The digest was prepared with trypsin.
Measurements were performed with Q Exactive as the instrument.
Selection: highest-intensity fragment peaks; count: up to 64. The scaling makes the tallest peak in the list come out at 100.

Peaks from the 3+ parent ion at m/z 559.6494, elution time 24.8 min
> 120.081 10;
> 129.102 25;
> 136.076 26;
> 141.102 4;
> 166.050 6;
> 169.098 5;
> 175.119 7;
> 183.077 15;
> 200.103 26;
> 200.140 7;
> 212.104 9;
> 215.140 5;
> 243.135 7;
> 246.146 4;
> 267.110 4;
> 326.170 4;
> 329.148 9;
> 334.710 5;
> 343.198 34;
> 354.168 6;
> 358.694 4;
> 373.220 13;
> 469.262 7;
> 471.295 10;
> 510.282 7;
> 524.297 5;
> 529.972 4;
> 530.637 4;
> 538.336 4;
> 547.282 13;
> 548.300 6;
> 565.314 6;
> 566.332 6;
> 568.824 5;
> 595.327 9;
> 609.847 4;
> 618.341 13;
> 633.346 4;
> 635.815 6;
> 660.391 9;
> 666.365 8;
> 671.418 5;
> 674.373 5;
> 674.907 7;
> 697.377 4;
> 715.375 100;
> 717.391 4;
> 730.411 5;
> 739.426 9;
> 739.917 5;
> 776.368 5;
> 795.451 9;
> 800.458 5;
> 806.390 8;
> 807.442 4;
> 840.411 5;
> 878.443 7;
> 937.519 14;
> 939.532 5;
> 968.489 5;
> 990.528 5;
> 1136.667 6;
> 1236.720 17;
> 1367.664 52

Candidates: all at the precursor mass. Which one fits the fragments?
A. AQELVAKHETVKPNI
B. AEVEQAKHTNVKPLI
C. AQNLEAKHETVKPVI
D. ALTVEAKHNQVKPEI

Answer: A
Ion types: b and y; matched: 12 for A, 0 for B, 2 for C and 0 for D.

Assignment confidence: 99%
Explained peaks: 343.198 (y3); 200.103 (b2); 183.077 (b2-NH3); 937.519 (y8); 471.295 (y4); 595.327 (b11-NH3 2+); 329.148 (b3); 739.426 (y13 2+); 469.262 (y8 2+); 674.907 (y12 2+); 568.824 (y10 2+); 800.458 (y7); 671.418 (y6); 730.411 (y13-H2O 2+); 524.297 (y9-H2O 2+); 609.847 (y11-NH3 2+); 326.170 (y3-NH3); 246.146 (y2)